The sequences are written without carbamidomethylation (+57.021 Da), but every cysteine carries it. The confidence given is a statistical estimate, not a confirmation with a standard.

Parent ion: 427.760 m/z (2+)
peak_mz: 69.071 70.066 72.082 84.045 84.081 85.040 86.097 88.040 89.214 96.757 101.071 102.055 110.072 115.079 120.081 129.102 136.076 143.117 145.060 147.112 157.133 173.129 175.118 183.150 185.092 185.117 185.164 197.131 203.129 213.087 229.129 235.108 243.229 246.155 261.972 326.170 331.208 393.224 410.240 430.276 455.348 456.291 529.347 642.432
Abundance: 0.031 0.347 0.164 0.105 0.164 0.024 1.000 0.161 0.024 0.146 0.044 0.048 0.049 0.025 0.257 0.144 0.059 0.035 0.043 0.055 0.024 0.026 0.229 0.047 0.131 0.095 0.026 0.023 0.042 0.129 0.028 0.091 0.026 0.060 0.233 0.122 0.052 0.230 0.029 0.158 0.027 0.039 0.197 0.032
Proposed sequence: DPIVVGVR
Match confidence: very strong, 99%
Modifications: none | Chemical formula: C38H67N11O11 | Matched intensity: 54% | Backbone bonds with an ion: 5 of 7
Interpreted peaks:
175.118	y1
331.208	y3
430.276	y4
529.347	y5
642.432	y6
213.087	b2
326.170	b3
88.040	a1
185.092	a2
70.066	imm P
72.082	imm V
86.097	imm L/I

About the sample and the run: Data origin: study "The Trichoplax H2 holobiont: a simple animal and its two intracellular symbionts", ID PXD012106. Species sampled: Trichoplax sp. H2. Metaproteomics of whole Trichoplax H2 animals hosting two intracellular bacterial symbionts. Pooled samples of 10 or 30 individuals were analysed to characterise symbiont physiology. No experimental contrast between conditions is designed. Recorded for this sample: material: whole animals. The protease here was trypsin. Setup: Q Exactive, HCD.